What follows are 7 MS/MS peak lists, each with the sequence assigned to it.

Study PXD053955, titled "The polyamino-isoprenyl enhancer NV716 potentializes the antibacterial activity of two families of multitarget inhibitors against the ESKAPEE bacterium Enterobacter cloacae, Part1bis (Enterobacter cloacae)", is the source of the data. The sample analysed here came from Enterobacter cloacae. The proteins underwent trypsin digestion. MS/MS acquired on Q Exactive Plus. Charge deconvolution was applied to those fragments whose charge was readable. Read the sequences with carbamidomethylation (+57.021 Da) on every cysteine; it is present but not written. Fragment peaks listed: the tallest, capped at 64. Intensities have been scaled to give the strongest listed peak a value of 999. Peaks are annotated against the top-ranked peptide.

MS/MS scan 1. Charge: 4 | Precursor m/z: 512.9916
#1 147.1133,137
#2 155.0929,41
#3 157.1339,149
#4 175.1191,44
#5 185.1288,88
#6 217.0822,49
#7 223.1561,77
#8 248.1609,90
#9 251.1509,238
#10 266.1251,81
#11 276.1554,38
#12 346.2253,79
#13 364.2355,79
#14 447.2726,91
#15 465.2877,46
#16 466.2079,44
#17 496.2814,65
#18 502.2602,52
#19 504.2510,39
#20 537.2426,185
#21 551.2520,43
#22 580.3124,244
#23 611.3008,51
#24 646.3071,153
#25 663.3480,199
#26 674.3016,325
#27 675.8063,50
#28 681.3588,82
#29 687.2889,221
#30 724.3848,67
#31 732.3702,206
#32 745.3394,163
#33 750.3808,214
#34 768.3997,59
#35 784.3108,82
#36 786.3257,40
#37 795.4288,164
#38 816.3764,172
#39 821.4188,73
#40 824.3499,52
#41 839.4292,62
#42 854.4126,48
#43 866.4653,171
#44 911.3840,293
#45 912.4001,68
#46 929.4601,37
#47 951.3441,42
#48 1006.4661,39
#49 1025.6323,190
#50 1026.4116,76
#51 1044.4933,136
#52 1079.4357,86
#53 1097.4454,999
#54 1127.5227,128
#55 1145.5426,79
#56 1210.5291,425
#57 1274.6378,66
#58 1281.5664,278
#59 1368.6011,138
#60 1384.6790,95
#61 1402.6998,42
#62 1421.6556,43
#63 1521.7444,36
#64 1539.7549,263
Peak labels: 1097.4454 = y9; 1210.5291 = y10; 911.3840 = y7; 1281.5664 = y11; 580.3124 = b5; 251.1509 = b2; 687.2889 = y5; 750.3808 = b7-H2O; 663.3480 = b6-H2O; 157.1339 = int AI-CO; 1368.6011 = y12; 147.1133 = y1; 447.2726 = b4-H2O; 185.1288 = int AI; 1079.4357 = y9-H2O; 681.3588 = b6; 346.2253 = b3-H2O; 364.2355 = b3; 223.1561 = a2; 1026.4116 = y8; 821.4188 = b8-H2O; 839.4292 = b8; 824.3499 = y6; 217.0822 = int TD; 465.2877 = b4; 276.1554 = y2
Suggested sequence: HLLTDTSAIADSHHNCEK, probability 99%
Stretches of unproven order: H1-L2, H14-C16

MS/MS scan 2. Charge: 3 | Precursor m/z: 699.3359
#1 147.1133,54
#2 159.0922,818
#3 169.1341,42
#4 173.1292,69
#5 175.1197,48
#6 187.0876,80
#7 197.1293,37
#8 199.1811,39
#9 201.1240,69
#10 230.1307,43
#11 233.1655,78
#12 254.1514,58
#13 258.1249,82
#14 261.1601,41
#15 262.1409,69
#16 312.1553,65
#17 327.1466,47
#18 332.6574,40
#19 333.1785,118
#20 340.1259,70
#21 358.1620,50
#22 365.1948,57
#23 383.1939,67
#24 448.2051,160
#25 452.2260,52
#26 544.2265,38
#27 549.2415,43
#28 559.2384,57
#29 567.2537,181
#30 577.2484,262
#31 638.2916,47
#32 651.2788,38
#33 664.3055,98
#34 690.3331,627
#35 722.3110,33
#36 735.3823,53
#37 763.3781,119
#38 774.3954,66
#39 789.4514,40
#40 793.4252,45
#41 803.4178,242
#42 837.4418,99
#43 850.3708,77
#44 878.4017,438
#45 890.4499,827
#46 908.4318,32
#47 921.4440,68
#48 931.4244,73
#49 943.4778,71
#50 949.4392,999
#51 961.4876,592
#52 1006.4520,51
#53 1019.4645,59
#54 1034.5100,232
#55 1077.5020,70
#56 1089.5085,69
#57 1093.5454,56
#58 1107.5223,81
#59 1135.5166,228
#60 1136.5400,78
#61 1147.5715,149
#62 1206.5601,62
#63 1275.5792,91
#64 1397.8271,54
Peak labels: 949.4392 = b9; 890.4499 = y8; 159.0922 = W immonium; 690.3331 = y6; 961.4876 = y9; 878.4017 = b8; 577.2484 = y5; 803.4178 = y7; 1135.5166 = b10; 567.2537 = b5; 448.2051 = y4; 1147.5715 = y10; 763.3781 = b7; 333.1785 = y3; 664.3055 = b6; 1275.5792 = b12-H2O; 258.1249 = int AW; 1107.5223 = a10; 931.4244 = b9-H2O; 943.4778 = y9-H2O; 340.1259 = int HSD; 201.1240 = int SI; 173.1292 = int SI-CO; 262.1409 = y2; 921.4440 = a9; 383.1939 = int PVDA; 312.1553 = int DPV; 1206.5601 = b11; 559.2384 = y5-H2O; 365.1948 = b3; 147.1133 = y1; 735.3823 = a7; 452.2260 = b4; 358.1620 = int IED; 638.2916 = b12-H2O^2; 230.1307 = int AW-CO; 549.2415 = b5-H2O; 169.1341 = int PV-CO; 332.6574 = b6^2; 197.1293 = int PV
Suggested sequence: VQHSDPVDAWASIIEDADK, probability 99%
Stretches of unproven order: V1-H3

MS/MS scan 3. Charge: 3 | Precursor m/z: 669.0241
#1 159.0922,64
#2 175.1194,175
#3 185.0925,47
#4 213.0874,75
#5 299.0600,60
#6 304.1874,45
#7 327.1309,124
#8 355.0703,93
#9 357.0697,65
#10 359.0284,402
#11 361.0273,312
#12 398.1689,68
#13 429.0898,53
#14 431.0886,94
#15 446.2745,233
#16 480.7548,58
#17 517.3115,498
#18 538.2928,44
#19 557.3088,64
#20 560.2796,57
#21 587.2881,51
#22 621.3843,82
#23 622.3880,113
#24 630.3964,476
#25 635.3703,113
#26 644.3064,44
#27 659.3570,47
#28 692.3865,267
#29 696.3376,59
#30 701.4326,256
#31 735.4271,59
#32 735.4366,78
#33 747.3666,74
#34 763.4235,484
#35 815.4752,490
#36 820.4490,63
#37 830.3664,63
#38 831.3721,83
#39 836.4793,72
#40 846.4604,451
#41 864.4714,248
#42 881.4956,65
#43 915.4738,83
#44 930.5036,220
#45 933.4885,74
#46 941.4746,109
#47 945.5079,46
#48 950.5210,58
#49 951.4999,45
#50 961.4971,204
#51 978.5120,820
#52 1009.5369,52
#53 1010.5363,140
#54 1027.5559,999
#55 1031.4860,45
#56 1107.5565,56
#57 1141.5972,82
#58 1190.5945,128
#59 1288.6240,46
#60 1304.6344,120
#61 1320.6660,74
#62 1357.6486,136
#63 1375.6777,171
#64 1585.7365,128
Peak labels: 1027.5559 = y10; 978.5120 = b9; 517.3115 = y5; 815.4752 = y8; 763.4235 = b7; 630.3964 = y6; 846.4604 = b8-H2O; 692.3865 = b6; 701.4326 = y7; 864.4714 = b8; 446.2745 = y4; 930.5036 = y9; 961.4971 = b9-NH3; 175.1194 = y1; 1375.6777 = b13; 1010.5363 = y10-NH3; 1190.5945 = b11; 327.1309 = int NPD; 1304.6344 = b12; 635.3703 = b5; 1141.5972 = y11; 213.0874 = int PD; 836.4793 = a8; 398.1689 = int PDNA; 735.4271 = a7; 950.5210 = a9; 480.7548 = b9-H2O^2; 1009.5369 = y10-H2O; 587.2881 = b11-NH3^2; 185.0925 = int PD-CO; 644.3064 = b12-NH3^2; 538.2928 = b10^2
Suggested sequence: HRDLLGATNPDNALAGTLR, probability 99%
Stretches of unproven order: H1-L5, G16-L18

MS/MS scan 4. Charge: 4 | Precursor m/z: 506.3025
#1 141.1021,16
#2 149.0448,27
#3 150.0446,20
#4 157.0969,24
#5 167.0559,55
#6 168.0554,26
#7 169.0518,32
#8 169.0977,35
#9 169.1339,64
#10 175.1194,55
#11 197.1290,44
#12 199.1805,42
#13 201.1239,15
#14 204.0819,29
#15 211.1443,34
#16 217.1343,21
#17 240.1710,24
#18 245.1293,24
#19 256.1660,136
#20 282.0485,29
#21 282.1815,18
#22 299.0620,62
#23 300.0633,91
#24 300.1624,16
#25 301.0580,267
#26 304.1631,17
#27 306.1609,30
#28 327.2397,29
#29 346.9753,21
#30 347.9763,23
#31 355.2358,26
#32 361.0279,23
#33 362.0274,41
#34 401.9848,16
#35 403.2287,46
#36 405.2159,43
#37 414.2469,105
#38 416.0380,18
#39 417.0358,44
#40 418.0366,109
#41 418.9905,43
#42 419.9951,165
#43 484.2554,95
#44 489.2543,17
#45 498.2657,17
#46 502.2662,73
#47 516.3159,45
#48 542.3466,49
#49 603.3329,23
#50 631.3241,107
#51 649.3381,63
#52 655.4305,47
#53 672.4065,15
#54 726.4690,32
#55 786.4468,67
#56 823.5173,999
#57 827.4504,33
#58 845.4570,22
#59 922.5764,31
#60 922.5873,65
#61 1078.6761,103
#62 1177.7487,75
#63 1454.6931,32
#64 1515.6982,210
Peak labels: 823.5173 = y8; 256.1660 = int VVG; 631.3241 = b5-H2O; 414.2469 = y4; 1078.6761 = y11; 484.2554 = b4-H2O; 1177.7487 = y12; 502.2662 = b4; 922.5873 = y9; 169.1339 = int PV-CO; 649.3381 = b5; 175.1194 = y1; 542.3466 = y5; 655.4305 = y6; 197.1290 = int PV; 405.2159 = b3; 169.0977 = int PA; 827.4504 = b7-H2O; 726.4690 = y7; 355.2358 = int VVGV; 245.1293 = int FP; 157.0969 = int VG; 845.4570 = b7; 217.1343 = int FP-CO; 282.1815 = int PAI; 489.2543 = int FPFP; 141.1021 = int PA-CO
Suggested sequence: EKFPFPVVGVVPAIKPAAR, probability 99%
Stretches of unproven order: E1-F3, P6-V7, G9-V10, P16-A18

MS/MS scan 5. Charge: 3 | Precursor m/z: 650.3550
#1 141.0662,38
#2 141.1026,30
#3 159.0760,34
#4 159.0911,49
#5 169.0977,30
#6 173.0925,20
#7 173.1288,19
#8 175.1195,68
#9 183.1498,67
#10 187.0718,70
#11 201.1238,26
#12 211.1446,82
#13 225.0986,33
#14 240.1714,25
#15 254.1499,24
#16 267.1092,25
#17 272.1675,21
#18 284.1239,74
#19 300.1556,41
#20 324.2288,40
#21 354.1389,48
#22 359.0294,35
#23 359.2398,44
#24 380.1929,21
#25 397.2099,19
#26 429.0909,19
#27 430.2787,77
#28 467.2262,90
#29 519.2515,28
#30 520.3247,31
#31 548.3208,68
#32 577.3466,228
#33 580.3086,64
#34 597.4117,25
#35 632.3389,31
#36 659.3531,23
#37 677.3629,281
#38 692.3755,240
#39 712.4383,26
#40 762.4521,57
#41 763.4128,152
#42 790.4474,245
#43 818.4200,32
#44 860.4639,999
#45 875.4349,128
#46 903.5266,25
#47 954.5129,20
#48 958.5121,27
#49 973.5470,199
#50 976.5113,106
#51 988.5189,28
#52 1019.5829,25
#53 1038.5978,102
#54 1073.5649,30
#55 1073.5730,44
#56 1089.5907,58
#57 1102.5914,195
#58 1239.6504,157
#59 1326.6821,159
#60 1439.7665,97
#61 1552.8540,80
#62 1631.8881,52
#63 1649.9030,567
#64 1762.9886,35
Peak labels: 860.4639 = y8; 1649.9030 = y15; 677.3629 = int PLLSHE; 692.3755 = y6; 577.3466 = y5; 973.5470 = y9; 1102.5914 = y10; 1326.6821 = y12; 1239.6504 = y11; 763.4128 = y7; 976.5113 = b9; 1439.7665 = y13; 467.2262 = int LSHE; 211.1446 = int LP; 1552.8540 = y14; 430.2787 = y4; 284.1239 = int PAD; 187.0718 = b2; 175.1195 = y1; 548.3208 = int PLLSH; 183.1498 = int LP-CO; 1089.5907 = b10; 1631.8881 = y15-H2O; 354.1389 = int SHE; 359.2398 = y3; 300.1556 = b3; 324.2288 = int LPL; 1762.9886 = y16; 159.0760 = a2; 225.0986 = int SH; 141.1026 = int PA-CO; 169.0977 = int PA; 201.1238 = int LS; 267.1092 = int HE; 380.1929 = int HEL; 173.1288 = int LS-CO; 397.2099 = b4
Suggested sequence: ADLPLLSHELPADFAALR, probability 99%
Stretches of unproven order: A1-D2, A16-L17

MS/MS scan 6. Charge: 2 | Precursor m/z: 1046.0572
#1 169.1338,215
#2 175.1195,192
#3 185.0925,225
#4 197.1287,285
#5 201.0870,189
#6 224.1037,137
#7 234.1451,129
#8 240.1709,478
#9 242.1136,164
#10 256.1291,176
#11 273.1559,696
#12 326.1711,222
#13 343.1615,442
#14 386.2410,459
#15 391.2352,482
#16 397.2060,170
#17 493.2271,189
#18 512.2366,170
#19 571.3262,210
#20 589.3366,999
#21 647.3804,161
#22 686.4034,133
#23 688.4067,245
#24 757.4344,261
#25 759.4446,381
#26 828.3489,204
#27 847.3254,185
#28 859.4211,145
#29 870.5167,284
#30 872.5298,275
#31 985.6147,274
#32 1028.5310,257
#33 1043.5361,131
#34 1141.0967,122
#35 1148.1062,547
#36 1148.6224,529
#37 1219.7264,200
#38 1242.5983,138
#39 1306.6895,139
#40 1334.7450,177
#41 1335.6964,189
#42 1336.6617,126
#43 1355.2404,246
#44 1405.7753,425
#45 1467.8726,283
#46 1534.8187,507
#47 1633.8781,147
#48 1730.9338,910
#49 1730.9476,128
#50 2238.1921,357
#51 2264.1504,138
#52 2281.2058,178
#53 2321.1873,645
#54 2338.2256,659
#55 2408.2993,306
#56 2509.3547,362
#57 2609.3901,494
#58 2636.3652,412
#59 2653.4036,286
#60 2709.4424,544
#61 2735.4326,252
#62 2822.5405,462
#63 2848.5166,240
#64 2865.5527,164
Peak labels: 589.3366 = y5; 1730.9338 = y16; 1534.8187 = y14; 391.2352 = y3; 343.1615 = b4-H2O; 1405.7753 = y13; 759.4446 = y7; 872.5298 = y8; 985.6147 = y9; 688.4067 = y6; 326.1711 = int PVE; 571.3262 = y5-H2O; 1219.7264 = y11; 1334.7450 = y12; 512.2366 = int PVEAD; 242.1136 = b3-H2O; 1633.8781 = y15
Suggested sequence: ASTTPVEADAYLIAVPTPFK, probability 99%
Stretches of unproven order: A1-T4, A10-Y11, P16-T17, P18-K20

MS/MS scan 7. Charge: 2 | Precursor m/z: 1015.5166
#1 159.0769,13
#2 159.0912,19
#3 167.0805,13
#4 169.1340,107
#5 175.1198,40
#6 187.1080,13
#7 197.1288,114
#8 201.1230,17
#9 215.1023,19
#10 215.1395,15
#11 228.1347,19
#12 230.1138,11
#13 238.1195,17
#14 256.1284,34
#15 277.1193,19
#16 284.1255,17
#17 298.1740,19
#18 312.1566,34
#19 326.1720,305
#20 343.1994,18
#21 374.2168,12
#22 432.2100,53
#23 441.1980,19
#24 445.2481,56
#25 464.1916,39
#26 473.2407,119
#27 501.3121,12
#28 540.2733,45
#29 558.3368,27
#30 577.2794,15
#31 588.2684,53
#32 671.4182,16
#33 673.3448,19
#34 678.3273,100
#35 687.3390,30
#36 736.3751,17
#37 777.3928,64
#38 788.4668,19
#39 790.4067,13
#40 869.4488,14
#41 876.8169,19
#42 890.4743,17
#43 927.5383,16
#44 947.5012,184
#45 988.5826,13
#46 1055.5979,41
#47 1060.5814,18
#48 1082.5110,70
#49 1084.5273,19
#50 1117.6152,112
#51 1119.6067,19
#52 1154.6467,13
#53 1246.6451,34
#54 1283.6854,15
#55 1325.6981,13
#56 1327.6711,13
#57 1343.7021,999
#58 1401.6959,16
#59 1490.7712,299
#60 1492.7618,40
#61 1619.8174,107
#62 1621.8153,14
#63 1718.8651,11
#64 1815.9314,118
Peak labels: 1343.7021 = y12; 326.1720 = int PVE; 1490.7712 = y13; 947.5012 = y8; 473.2407 = int PVEF; 1815.9314 = y16; 197.1288 = int VP; 1117.6152 = y10; 169.1340 = int VP-CO; 1619.8174 = y14; 678.3273 = y5; 777.3928 = y6; 540.2733 = b5; 175.1198 = y1; 464.1916 = y3; 312.1566 = b3; 1246.6451 = y11; 687.3390 = b6; 228.1347 = int GLG; 215.1023 = b2; 277.1193 = int EF; 1060.5814 = y9; 284.1255 = int PEG; 890.4743 = y7; 201.1230 = int VT; 577.2794 = y4; 215.1395 = int TI; 1325.6981 = y12-H2O; 187.1080 = a2; 1718.8651 = y15
Suggested sequence: DVPVEFPEGLGLVTICER, probability 99%
Stretches of unproven order: D1-V2, C16-E17